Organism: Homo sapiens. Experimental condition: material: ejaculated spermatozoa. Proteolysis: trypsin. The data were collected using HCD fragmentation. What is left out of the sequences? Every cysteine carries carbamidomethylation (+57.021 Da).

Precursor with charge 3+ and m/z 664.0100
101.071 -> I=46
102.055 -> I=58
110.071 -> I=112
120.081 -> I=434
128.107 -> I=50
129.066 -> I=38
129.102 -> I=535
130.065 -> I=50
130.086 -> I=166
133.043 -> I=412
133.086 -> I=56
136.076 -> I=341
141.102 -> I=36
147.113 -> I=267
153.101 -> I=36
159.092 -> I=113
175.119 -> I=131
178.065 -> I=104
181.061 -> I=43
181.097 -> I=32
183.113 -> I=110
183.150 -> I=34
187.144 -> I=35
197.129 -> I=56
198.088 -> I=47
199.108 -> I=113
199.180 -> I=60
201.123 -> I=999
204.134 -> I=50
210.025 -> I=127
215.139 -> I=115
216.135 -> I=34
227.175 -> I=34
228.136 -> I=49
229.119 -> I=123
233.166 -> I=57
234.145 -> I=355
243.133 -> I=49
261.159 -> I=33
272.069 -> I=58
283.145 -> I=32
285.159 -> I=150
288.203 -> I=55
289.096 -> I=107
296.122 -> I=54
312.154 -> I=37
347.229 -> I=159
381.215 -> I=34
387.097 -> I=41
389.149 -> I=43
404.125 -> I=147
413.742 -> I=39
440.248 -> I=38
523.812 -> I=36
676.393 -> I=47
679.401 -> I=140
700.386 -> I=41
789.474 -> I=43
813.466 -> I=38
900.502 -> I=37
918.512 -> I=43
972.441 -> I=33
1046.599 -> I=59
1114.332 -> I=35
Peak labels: 147.113 (y1 +K), 234.145 (y2 +S), 347.229 (y3 +I), 676.393 (y6 +ESI), 789.474 (y7 +L), 918.512 (y8 +E), 523.812 (y9(2+) +K), 679.401 (y12(2+) +PTI), 229.119 (b2 +DL), 389.149 (b3 +C), 129.102 (y1-H2O), 130.086 (y1-NH3), 216.135 (y2-H2O), 900.502 (y8-H2O), 201.123 (a2), 404.125 (int(CQD)), 101.071 (Q immonium), 102.055 (E immonium), 133.043 (C(cam) immonium)
Leading candidate: DLCQDPTIKELESIISK picked at isotope +1 (80%) / DLCQ[+0.9840]DPTIKELESIISK (10%)
Either deamidation, or the instrument picked a heavier isotope.
Protein's organism: Homo sapiens
Neutral mass: 1989.008 Da (M+1 peak)